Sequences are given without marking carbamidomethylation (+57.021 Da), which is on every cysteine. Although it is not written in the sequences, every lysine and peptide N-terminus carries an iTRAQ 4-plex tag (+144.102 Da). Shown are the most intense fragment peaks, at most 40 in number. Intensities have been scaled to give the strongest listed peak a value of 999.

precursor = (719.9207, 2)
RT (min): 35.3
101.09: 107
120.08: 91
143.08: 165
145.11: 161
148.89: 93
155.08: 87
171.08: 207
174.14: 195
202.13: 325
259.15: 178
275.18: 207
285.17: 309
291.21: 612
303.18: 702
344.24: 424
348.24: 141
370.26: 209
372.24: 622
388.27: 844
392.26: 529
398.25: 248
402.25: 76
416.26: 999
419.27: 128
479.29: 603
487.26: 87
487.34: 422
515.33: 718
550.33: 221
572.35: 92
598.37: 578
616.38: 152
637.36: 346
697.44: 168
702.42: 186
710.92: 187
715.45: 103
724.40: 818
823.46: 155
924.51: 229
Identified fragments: y1 = 291.21, y2 = 392.26, y3 = 479.29, y4 = 550.33, y5 = 637.36, y6 = 724.40, y7 = 823.46, y8 = 924.51, b1 = 202.13, b2 = 303.18, b3 = 416.26, b4 = 515.33, b5 = 616.38, b6 = 715.45, b2-H2O = 285.17, b3-H2O = 398.25, b5-H2O = 598.37, b6-H2O = 697.44, a1 = 174.14, a2 = 275.18, a3 = 388.27, a4 = 487.34, prec-H2O^2 = 710.92, intact tag = 145.11
Candidates, best first:
1) GTLVTVSSASTK (high)
Molecular formula: C56[13C]6H111N15[15N]2O21; Calculated mass: 1437.8282 Da; Mass error: -1.0 ppm; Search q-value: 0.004; Protein match: Immunoglobulin gamma-1 heavy chain (P0DOX5); Location: 112-123; Organism: Homo sapiens; Observed mass: 1437.827 Da; Order not fixed by the main ion series: none

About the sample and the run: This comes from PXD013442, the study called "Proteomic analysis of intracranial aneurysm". The sample analysed here came from Homo sapiens. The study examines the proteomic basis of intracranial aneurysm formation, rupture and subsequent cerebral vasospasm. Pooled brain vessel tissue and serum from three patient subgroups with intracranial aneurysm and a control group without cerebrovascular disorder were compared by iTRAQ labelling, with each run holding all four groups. The digesting enzyme was trypsin. Recorded with HCD fragmentation (instrument: LTQ Orbitrap).